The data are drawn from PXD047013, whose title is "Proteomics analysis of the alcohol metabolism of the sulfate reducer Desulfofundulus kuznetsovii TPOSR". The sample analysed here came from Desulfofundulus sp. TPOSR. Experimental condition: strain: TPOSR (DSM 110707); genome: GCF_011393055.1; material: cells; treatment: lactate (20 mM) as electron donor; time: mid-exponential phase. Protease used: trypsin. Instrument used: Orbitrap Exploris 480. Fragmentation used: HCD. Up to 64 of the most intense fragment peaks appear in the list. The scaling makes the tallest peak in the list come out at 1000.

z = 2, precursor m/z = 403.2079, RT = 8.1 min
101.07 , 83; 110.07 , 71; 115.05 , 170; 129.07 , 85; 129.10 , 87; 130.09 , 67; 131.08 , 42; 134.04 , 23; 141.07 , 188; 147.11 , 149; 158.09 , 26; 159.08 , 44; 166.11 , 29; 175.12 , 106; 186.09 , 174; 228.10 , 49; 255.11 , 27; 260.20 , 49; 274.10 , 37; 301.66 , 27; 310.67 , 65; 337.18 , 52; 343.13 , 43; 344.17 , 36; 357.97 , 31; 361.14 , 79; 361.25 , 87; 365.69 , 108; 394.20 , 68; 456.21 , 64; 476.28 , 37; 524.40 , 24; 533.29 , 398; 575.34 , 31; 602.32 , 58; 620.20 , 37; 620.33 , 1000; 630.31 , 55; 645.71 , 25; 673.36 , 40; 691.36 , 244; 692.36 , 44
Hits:
1) GGASGDTIK - 99%
Mods: none
Formula: C32H56N10O14
Calculated monoisotopic mass: 804.3977 Da
Bond coverage: 7 of 8
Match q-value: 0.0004
Source protein: Branched-chain amino acid transport system substrate-binding protein (SAMN02745219_00112, A0A1M6ADM6)
Position in protein: 38-46
Neutral mass: 804.401 Da
Stretches of unproven order: none
Ions assigned: int. GA-CO = 101.07; b2 = 115.05; int. GA = 129.07; y1-H2O = 129.10; y1-NH3 = 130.09; int. AS-CO = 131.08; int. AS-H2O = 141.07; y1 = 147.11; a3 = 158.09; int. AS = 159.08; b3 = 186.09; b4-H2O = 255.11; y2 = 260.20; int. GDT = 274.10; y6-H2O(2+) = 301.66; y6(2+) = 310.67; y7-H2O(2+) = 337.18; int. SGDT = 361.14; y3 = 361.25; y8-H2O(2+) = 365.69; parent-H2O(2+) = 394.20; y4 = 476.28; y5 = 533.29; y6-H2O = 602.32; y6 = 620.33; y7-H2O = 673.36; y7 = 691.36